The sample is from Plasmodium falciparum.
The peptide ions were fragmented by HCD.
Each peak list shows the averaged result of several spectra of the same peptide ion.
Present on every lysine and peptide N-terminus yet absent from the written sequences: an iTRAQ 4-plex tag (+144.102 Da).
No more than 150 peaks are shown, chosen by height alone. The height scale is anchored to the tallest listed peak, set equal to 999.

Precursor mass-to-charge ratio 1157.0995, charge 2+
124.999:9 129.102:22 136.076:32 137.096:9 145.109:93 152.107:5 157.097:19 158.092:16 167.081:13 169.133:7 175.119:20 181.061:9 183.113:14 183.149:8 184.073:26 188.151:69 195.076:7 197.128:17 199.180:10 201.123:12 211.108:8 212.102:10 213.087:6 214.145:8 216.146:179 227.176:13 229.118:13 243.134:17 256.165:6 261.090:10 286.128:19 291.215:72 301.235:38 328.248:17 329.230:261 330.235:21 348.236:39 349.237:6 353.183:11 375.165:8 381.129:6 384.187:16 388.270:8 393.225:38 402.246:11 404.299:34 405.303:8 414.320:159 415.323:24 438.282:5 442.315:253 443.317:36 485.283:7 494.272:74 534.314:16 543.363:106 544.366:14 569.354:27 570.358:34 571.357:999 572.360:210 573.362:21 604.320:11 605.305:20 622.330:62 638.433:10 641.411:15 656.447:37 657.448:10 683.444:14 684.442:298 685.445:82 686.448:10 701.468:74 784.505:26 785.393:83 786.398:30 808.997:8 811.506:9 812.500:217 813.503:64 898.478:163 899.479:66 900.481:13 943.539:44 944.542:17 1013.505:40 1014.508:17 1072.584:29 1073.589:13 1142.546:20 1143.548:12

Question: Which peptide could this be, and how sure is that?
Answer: ALLELQMEVEDIYQTFAR [0.99]

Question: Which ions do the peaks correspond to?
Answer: 571.36 b4 | 684.44 b5 | 329.23 b2 | 442.32 b3 | 812.50 b6 | 572.36 b4+i | 216.15 b1 | 898.48 y7 | 414.32 a3 | 543.36 a4 | 145.11 cleaved tag | 785.39 y6 | 685.45 b5+i | 494.27 y4 | 188.15 a1 | 899.48 y7+i | 813.50 b6+i | 622.33 y5 | 943.54 b7 | 1013.51 y8 | 393.23 y3 | 301.24 a2 | 656.45 a5 | 443.32 b3+i | 136.08 Y immonium | 786.40 y6+i | 1072.58 b8 | 784.51 a6 | 415.32 a3+i | 330.24 b2+i | 573.36 b4+2i | 1142.55 y9 | 605.31 y5-17 | 175.12 y1 | 1014.51 y8+i | 243.13 internal LE | 944.54 b7+i | 158.09 y1-17 | 544.37 a4+i | 900.48 y7+2i | 1073.59 b8+i | 229.12 internal EV | 227.18 internal LL | 1143.55 y9+i | 201.12 internal EV-28 | 604.32 y5-18 | 199.18 internal LL-28 | 261.09 internal ME | 657.45 a5+i | 686.45 b5+2i | 211.11 internal EV-18

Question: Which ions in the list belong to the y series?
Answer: y1, y3, y4, y5, y6, y7, y8 and y9.